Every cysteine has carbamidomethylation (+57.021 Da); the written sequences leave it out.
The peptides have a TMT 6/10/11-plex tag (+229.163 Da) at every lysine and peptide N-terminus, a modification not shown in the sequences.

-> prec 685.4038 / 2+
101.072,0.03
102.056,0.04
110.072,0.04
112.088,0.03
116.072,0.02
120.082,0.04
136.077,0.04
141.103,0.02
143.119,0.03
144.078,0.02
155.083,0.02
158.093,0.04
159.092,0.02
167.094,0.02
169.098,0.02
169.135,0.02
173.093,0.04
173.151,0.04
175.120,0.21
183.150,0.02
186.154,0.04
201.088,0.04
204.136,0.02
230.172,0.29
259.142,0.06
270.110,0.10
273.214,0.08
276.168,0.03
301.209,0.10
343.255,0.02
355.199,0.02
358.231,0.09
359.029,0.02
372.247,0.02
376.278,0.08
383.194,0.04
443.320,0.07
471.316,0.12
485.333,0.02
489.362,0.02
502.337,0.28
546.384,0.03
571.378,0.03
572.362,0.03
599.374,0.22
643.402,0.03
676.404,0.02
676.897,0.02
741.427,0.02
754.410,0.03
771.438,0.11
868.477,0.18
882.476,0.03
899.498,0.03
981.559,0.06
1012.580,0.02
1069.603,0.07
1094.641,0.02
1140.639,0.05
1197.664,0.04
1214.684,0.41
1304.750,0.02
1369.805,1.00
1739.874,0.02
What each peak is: 175.120: y1 +R; 276.168: y2 +T; 502.337: y4 +LI; 771.438: y7 +PGD; 899.498: y8 +Q; 1012.580: y9 +I; 1069.603: y10 +G; 301.209: b1 +A; 358.231: b2 +G; 471.316: b3 +I; 599.374: b4 +Q; 868.477: b7 +PGD; 981.559: b8 +L; 1094.641: b9 +I; 158.093: y1-NH3; 259.142: y2-NH3; 754.410: y7-NH3; 882.476: y8-NH3; 273.214: a1; 443.320: a3; 571.378: a4; 676.404: p-H2O^2; 676.897: p-NH3^2; 1369.805: p; 270.110: internal PGD; 383.194: internal PGDL; 101.072: Q immonium; 112.088: R-NH3 immonium; 230.172: cleaved tag
Best candidate: AGIQPGDLITR [very high, 99%]
Mods: only the fixed ones
Molecular formula: C57[13C]4H105N16[15N]O18
Calculated monoisotopic mass: 1368.7928 Da
Matched intensity: 71%
Bond coverage: 8 of 10
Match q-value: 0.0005
Taxon: Cupriavidus necator
Precursor neutral mass: 1368.793 Da
Order not shown by the fragments: P5-D7

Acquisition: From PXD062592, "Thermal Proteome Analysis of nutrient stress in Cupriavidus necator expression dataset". In terms of species, the sample is from Cupriavidus necator H16. Protein cleavage by trypsin. Mass spectrometer used: Q Exactive. Note that fragments of known charge are reported as if singly charged.